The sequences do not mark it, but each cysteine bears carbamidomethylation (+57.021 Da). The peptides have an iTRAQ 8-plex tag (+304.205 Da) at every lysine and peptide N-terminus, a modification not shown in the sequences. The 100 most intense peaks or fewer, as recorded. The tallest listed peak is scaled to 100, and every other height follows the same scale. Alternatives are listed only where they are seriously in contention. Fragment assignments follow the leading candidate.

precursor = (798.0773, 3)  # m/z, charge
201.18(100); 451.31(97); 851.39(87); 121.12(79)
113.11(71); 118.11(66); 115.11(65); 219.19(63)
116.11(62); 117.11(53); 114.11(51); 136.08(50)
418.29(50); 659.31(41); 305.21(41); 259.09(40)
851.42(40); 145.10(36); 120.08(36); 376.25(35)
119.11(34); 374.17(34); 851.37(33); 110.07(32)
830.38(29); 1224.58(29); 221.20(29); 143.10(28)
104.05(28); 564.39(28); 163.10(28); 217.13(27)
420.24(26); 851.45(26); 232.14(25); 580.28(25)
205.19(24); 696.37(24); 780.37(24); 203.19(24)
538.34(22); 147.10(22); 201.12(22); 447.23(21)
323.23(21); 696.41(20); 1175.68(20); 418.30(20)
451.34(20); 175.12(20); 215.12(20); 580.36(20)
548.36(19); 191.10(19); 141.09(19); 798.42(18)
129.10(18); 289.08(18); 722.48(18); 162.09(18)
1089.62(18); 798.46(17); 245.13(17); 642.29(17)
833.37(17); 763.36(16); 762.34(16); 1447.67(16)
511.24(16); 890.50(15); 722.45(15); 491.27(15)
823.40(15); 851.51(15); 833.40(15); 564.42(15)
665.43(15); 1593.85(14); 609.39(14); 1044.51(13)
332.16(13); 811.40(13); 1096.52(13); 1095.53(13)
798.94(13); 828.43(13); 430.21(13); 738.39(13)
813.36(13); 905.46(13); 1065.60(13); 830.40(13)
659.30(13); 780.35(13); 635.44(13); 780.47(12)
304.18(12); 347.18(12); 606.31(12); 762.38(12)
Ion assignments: {"451.31": "y1", "635.44": "y3", "722.48": "y4", "851.51": "y5", "376.25": "b1", "491.27": "b2", "606.31": "b3", "780.37": "b5", "851.39": "b6", "1095.53": "b8", "1224.58": "b9", "833.40": "b6-H2O", "104.05": "Imm-M", "113.11": "reporter ion", "114.11": "reporter ion", "115.11": "reporter ion", "116.11": "reporter ion", "117.11": "reporter ion", "118.11": "reporter ion", "119.11": "reporter ion", "121.12": "reporter ion"}
Likeliest peptide: ADDSSAPFEMSVESALK
Conf.: firm
Molecular formula: C89[13C]14H166N24[15N]2O36S
Calculated monoisotopic mass: 2391.2089 Da
Bonds covered: 11 of 16
Residues the ladder does not order: P7-F8, M10-V12, A15-L16

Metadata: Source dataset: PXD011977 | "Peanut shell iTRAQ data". The sample derives from Arachis hypogaea. Sample conditions: run type: fraction series; material: shell; extract: high-pH reversed-phase peptide fraction; itraq channels: mixed treatment conditions. The digesting enzyme was trypsin. Spectrometer: TripleTOF 5600.